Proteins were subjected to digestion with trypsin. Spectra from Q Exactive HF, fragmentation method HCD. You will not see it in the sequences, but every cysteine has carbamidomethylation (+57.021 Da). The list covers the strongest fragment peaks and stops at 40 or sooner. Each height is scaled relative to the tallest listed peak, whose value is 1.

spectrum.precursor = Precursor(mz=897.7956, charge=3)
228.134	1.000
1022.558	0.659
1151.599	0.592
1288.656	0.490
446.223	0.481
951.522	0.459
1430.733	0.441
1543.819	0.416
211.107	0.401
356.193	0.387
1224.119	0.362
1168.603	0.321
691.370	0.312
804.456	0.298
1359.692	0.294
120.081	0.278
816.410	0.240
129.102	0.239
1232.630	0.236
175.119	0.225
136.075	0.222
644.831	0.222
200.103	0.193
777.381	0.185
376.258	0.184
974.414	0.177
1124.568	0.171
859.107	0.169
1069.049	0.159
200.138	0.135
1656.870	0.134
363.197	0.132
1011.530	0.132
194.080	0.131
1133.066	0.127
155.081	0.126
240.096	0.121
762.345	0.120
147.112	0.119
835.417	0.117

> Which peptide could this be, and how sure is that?
VQQAQDLDHIIAAHEAFLNTITSR [99%]

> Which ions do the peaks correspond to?
120.081 [F immonium], 175.119 [y1], 200.103 [int QA], 200.138 [a2], 211.107 [b2-NH3], 228.134 [b2], 356.193 [b3], 363.197 [y3], 644.831 [y11++], 691.370 [y6], 804.456 [y7], 835.417 [b15++], 951.522 [y8], 1011.530 [y18++], 1022.558 [y9], 1069.049 [y19++], 1124.568 [y20-NH3++], 1133.066 [y20++], 1151.599 [y10], 1168.603 [y21++], 1224.119 [y22-NH3++], 1232.630 [y22++], 1288.656 [y11], 1359.692 [y12], 1430.733 [y13], 1543.819 [y14]